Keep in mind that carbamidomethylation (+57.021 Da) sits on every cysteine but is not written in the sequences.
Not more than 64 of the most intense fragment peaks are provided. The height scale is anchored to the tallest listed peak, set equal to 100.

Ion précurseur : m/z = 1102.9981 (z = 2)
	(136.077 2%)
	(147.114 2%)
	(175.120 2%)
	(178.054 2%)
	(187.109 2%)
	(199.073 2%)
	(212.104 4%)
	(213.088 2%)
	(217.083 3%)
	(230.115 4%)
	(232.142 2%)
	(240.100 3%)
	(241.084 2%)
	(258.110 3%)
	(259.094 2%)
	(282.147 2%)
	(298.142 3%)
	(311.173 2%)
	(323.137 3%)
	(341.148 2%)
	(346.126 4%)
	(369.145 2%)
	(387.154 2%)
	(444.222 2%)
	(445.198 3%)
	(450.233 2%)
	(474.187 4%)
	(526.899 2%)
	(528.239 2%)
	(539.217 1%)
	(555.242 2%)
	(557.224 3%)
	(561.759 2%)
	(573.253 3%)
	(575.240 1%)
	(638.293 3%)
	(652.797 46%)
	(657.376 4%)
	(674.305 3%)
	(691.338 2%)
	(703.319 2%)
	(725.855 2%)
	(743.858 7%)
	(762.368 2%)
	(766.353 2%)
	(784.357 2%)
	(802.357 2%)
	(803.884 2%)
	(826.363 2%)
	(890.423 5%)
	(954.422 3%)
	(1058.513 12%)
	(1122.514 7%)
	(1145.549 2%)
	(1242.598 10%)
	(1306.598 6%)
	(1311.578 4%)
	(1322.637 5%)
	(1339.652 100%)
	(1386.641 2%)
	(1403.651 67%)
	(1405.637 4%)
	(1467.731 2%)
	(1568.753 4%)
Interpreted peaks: 175.120 y(1) +R | 232.142 y(2) +G | 826.363 y(8) | 954.422 y(10) +GA | 1122.514 y(12) +PA | 561.759 y(12)²⁺ | 1306.598 y(14) +PS | 1403.651 y(15) +P | 766.353 y(16)²⁺ +Q | 187.109 b(2) +VS | 445.198 b(4) +EE | 573.253 b(5) +Q | 674.305 b(6) +T | 802.357 b(7) +Q | 762.368 y(8)-CH4SO | 890.423 y(10)-CH4SO | 1058.513 y(12)-CH4SO | 1145.549 y(13)-CH4SO | 1242.598 y(14)-CH4SO | 1339.652 y(15)-CH4SO | 1568.753 y(17)-CH4SO | 298.142 b(3)-H2O | 555.242 b(5)-H2O | 784.357 b(7)-H2O | 282.147 internal PPS | 346.126 internal SEE | 369.145 internal EEQ-H2O | 387.154 internal EEQ | 474.187 internal SEEQ
Likeliest peptide: VSEEQTQPPSPAGAGM[Oxidation]STAMGR
Estimated confidence: 65%
Alternative assignments: VSEEQTQPPSPAGAGMSTAM[Oxidation]GR [30%]
Source protein: Gamma-interferon-inducible protein 16 (IFI16, Q16666) | Protein positions: 144-165 | Protein's organism: Homo sapiens | Measured neutral mass: 2203.982 Da

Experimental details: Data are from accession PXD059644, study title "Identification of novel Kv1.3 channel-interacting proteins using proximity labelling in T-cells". Organism: Homo sapiens. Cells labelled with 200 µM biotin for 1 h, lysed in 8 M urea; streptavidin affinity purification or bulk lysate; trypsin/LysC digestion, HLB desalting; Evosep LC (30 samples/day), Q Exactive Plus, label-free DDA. Recorded for this sample: strain: Jurkat clone E6-1; material: cells; medium: RPMI-1640 with 10% FBS. Digestion of the proteins employed trypsin. Where isotope peaks gave a fragment's charge, it was converted to its singly charged m/z.